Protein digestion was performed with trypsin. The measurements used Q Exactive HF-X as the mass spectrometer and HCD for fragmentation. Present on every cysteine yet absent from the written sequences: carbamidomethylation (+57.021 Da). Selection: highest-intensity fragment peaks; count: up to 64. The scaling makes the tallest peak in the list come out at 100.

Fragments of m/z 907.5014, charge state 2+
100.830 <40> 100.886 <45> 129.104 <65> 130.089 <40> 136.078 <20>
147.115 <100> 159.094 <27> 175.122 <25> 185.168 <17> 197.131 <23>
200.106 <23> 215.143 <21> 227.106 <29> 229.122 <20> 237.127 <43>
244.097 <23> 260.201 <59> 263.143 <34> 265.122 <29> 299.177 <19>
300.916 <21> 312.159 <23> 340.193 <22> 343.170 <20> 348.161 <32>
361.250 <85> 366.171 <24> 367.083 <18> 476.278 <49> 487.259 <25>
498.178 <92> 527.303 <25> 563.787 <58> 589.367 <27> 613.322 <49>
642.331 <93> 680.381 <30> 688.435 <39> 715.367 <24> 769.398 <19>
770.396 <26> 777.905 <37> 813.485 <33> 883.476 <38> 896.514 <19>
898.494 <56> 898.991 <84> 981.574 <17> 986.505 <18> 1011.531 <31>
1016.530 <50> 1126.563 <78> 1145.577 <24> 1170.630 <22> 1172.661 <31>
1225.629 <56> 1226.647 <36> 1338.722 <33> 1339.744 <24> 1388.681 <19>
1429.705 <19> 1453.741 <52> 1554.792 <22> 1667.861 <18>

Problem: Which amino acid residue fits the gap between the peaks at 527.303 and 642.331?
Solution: Observed 115.028, residue mass 115.027, matched to aspartate (D).

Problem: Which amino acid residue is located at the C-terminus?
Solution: Lysine, i.e. K.

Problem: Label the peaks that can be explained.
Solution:
y1 +K: 147.12
y2 +I: 260.20
y3 +T: 361.25
y4 +D: 476.28
y5 +I: 589.37
y6 +V: 688.44
y10: 1172.66
b5: 527.30
b6 +D: 642.33
b7 +Q: 770.40
b8 +I: 883.48
b9 +Q: 1011.53
b10 +D: 1126.56
b10^2: 563.79
b11 +V: 1225.63
b11^2: 613.32
b12 +I: 1338.72
b13 +D: 1453.74
b14 +T: 1554.79
b14^2: 777.91
y1-18: 129.10
y1-17: 130.09
b14-17^2: 769.40
precursor-18^2: 898.49
precursor-17^2: 898.99
internal TI-18: 197.13
internal TI: 215.14
internal ID: 229.12
internal DQ: 244.10

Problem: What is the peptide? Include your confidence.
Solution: RGEAIDQIQDVIDTIK
Estimated confidence: 99%
Next best: -

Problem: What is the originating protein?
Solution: Thymidylate synthase (thyA, A0A1D2KV23, Brochothrix thermosphacta), residues 160 to 175 (not unique: other genes encoding it, 1).

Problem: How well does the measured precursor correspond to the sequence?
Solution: Calculated m/z 907.4863 implies an error of +16.6 ppm.